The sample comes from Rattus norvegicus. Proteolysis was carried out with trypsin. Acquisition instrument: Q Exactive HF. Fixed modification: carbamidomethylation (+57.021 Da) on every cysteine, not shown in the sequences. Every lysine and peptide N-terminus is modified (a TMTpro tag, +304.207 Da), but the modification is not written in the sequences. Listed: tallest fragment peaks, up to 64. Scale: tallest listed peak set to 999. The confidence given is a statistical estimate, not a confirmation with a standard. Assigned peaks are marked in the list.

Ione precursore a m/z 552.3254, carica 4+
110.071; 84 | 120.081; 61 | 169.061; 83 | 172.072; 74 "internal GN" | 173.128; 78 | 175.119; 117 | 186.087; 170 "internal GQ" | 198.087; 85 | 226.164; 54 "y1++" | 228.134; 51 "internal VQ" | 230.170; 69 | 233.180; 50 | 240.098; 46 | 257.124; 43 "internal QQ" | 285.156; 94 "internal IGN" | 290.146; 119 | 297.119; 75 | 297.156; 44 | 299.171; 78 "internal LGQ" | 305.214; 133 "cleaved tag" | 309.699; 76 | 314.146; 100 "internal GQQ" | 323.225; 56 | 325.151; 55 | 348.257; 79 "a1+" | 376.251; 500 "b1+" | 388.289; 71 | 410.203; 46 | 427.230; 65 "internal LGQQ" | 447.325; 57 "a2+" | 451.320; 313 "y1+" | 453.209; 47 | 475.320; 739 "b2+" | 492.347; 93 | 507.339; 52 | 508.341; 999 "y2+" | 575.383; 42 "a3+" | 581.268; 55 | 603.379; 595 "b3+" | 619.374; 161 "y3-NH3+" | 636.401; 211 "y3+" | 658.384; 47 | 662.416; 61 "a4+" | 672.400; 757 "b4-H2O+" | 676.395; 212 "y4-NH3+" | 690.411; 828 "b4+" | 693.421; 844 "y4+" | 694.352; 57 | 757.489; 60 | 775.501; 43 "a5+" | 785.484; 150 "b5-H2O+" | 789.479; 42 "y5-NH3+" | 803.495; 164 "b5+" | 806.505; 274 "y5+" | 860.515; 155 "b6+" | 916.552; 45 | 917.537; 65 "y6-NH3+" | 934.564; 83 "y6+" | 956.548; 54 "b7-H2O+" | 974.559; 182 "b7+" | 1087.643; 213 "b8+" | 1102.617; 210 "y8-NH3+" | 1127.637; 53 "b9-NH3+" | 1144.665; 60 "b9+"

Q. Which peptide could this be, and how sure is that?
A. AVQSIGNLGQQLGQGK [high, 99%]

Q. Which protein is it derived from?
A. RAS protein activator like 1 (Rasal1, D3ZHY9), residues 504 to 519.

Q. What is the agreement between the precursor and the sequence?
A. The theoretical value, m/z 552.3254, yields a relative error of -0.1 ppm.